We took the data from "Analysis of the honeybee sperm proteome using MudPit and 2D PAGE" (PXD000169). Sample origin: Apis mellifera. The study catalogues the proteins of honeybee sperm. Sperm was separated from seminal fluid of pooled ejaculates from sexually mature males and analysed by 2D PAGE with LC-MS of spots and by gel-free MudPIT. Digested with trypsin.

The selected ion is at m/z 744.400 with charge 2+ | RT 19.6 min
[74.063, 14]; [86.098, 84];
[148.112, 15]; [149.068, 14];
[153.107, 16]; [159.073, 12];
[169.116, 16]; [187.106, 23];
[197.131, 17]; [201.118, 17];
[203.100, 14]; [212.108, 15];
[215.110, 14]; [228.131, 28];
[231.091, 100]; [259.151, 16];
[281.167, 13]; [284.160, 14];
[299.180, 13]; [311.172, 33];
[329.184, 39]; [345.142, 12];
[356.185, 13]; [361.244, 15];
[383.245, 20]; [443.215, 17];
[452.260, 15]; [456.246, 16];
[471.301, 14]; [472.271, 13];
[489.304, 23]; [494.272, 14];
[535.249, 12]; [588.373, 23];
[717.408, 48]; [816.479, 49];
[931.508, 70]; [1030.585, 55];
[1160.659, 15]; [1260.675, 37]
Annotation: 361.244 [y3 +TLK], 489.304 [y4 +Q], 588.373 [y5 +V], 717.408 [y6 +E], 816.479 [y7 +V], 931.508 [y8 +D], 1030.585 [y9 +V], 1260.675 [y11 +TE], 228.131 [b3 +GGI], 329.184 [b4 +T], 471.301 [y4-H2O], 472.271 [y4-NH3], 311.172 [b4-H2O], 443.215 [int EVDV], 456.246 [int VEVQ], 86.098 [immonium L/I]
Top candidate: GGITEVDVEVQTLK (confidence 0.99)
Mods: none; Cleavages seen: 9 of 13; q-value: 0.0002; Species: Apis mellifera; Measured neutral mass: 1486.785 Da; Termini: one end was not made by the enzyme; Stretches of unproven order: G1-I3, T12-K14